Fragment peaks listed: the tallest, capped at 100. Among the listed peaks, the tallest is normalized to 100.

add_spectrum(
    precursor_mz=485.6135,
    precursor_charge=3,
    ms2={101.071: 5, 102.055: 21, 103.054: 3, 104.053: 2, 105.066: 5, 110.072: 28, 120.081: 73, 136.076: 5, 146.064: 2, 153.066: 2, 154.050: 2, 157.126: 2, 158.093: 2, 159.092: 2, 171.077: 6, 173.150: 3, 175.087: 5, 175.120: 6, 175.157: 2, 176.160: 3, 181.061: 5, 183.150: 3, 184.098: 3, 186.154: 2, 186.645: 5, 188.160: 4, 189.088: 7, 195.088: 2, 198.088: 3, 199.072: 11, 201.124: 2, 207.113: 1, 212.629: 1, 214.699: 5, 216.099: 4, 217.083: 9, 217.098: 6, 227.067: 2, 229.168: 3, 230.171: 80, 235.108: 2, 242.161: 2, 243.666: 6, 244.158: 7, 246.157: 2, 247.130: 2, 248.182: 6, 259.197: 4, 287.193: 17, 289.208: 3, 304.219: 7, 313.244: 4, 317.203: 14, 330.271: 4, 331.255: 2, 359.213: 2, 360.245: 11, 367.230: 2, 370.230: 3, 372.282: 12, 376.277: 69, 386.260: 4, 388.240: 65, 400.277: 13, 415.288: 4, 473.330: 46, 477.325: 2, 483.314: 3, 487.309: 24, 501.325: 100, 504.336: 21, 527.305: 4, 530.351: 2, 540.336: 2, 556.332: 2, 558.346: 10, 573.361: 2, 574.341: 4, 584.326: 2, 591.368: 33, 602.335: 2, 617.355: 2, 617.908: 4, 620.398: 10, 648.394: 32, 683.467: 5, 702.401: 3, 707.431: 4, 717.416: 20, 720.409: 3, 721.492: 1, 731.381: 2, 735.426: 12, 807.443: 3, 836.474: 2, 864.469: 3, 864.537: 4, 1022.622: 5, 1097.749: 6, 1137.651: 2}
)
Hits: {"[TMT6plex]-SALFSESQK[TMT6plex]": "99%"}
Modified residues: a TMT 6/10/11-plex tag on the N-terminus and a TMT 6/10/11-plex tag on K9
Chemical formula: C59[13C]8H109N13[15N]2O20
Error: +0.3 ppm
Explained intensity: 73%
Bond coverage: 8 of 8
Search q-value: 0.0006
Source protein: Chromosome alignment-maintaining phosphoprotein 1 (CHAMP1, Q96JM3)
Species: Homo sapiens
Order not shown by the fragments: none
Labelled peaks:
501.325,b3
230.171,tag ion
120.081,immonium F
376.277,y1
388.240,b2
473.330,a3
591.368,y3
648.394,b4
487.309,y2-NH3
504.336,y2
102.055,immonium E
717.416,b5-H2O
317.203,b1
735.426,b5
360.245,a2
199.072,internal-SE-H2O
620.398,a4
217.083,internal-SE
244.158,y2-NH3++
189.088,internal-SE-CO
217.098,internal-FS-H2O
101.071,immonium Q
707.431,a5
216.099,internal-SQ
574.341,y3-NH3
702.401,y4-H2O
864.469,b6
720.409,y4
807.443,y5
483.314,b3-H2O
370.230,b2-H2O
289.208,a1
198.088,internal-SQ-H2O
573.361,y3-H2O
235.108,internal-FS
836.474,a6
207.113,internal-FS-CO

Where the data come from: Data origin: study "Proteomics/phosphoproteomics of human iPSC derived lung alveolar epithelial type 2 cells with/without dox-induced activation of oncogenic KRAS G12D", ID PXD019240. Sampled organism(s): Homo sapiens. The enzyme used for digestion was trypsin. The peptides were measured on Q Exactive HF-X. Processing: isotope clusters collapsed and converted to charge 1; other peaks left as measured.